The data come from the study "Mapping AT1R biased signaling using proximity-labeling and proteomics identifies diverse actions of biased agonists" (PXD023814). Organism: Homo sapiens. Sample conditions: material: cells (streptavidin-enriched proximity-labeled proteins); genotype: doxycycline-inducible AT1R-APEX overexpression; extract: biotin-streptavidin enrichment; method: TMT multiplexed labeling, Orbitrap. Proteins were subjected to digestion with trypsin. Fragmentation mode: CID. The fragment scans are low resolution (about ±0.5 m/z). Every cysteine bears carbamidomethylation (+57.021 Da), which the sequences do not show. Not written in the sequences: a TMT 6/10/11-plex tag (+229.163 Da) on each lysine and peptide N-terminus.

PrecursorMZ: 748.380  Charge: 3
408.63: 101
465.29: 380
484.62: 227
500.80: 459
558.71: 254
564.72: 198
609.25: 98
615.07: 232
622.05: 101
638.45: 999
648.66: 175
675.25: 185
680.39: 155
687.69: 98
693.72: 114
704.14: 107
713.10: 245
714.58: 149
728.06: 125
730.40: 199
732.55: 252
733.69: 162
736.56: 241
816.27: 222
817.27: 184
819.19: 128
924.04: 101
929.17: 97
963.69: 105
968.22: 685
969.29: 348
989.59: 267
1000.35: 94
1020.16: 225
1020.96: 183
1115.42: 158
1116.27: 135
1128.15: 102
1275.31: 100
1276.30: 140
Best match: EQEEAIAQFPYVEFTGR [very likely, 90%]
Chemical formula: C99[13C]4H152N23[15N]O32 | Share of listed intensity explained: 53% | Protein match: Transmembrane protein 106C (TMEM106C, Q9BVX2) | Location: 30-46 | Taxon: Homo sapiens | Precursor neutral mass: 2242.118 Da | Order not fixed by the main ion series: E1-A5, P10-V12, E13-R17
Peaks accounted for:
  465.29 b6++
  484.62 y8++
  500.80 b7++
  558.71 y9++
  564.72 b8++
  609.25 y5+
  622.05 y10++
  638.45 b9++
  714.58 y12++
  816.27 b5+
  968.22 y8+
  969.29 y8+ isotope
  1000.35 b7+
  1115.42 y9+
  1116.27 y9+ isotope